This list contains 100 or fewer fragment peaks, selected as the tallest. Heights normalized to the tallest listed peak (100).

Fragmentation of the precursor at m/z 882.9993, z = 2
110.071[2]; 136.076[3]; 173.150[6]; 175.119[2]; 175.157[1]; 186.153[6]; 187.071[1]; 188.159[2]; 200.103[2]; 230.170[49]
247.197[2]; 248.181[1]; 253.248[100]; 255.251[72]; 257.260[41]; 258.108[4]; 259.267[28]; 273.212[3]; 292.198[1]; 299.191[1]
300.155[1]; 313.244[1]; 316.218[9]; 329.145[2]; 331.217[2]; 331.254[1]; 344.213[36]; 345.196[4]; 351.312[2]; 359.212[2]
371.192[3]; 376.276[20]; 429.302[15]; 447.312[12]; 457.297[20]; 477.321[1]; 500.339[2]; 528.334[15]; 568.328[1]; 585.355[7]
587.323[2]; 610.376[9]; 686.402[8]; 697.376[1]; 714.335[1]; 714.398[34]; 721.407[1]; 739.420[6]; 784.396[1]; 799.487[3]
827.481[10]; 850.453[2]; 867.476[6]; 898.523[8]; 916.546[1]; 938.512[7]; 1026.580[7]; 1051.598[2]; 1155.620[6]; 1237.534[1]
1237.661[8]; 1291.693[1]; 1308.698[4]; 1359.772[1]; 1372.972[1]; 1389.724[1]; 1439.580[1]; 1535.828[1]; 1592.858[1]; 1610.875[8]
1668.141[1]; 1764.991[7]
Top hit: [+229.1629]-NLAGEIAQEYAK[+229.1629]
ID confidence: 0.99
Chemical formula: C73[13C]8H131N17[15N]2O24 | Monoisotopic mass: 1763.9823 Da | Error: +1.0 ppm | Explained intensity: 52% | Bonds covered: 11 of 11 | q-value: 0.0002 | Order taken from the database: none
Fragment matches: whole tag 230.170, b1 344.213, b5 714.398, b2 457.297, y1 376.276, b3 528.334, a2 429.302, y2 447.312, b6 827.481, y3 610.376, a1 316.218, y9 1237.661, a5 686.402, b7 898.523, b4 585.355, p 1764.991, b8 1026.580, y6 938.512, y4 739.420, b9 1155.620, y5 867.476, y10 1308.698, int. AGE 258.108, a6 799.487, Y immonium 136.076, int. LAGE 371.192, y7 1051.598, a3 500.339, y5-NH3 850.453, int. AQE 329.145, int. GEI 300.155, b11 1389.724, y4-H2O 721.407, b5-NH3 697.376, b4-NH3 568.328

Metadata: The sample was sourced from Lathyrus oleraceus subsp. oleraceus. Sample details: material: seed protein isolate. Cleaved with trypsin. Measurements were performed with Q Exactive as the instrument.